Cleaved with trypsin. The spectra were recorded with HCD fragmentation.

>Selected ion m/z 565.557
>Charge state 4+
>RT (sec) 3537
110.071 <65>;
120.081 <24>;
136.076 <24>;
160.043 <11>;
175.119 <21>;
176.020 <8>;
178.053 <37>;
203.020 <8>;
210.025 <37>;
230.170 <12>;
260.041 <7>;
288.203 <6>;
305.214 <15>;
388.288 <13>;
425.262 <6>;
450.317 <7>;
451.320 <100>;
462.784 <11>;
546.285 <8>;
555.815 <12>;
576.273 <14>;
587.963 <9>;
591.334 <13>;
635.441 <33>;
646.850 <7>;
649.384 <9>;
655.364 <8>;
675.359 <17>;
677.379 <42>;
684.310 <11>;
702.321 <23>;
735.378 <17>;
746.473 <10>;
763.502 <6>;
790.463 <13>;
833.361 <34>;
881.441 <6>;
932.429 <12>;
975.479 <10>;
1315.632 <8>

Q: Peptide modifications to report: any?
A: Yes (a TMTpro tag on the N-terminus, carbamidomethylation on C6 and a TMTpro tag on K13).

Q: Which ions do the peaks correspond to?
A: 175.12 y1 +R | 462.78 y5²⁺ | 555.82 y7²⁺ +GE | 591.33 y8²⁺ +A | 655.36 y9²⁺ +Q | 735.38 y10²⁺ +C[Carbamidomethyl] | 677.38 b4 | 790.46 b5 +I | 646.85 y9-NH3²⁺ | 546.29 b3-H2O | 649.38 a4 | 136.08 imm(Y) | 305.21 intact tag

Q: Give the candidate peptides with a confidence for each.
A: [TMTpro]-DGSLIC[Carbamidomethyl]QAGEPGK[TMTpro]YR
Conf.: 0.99
Alternatives: none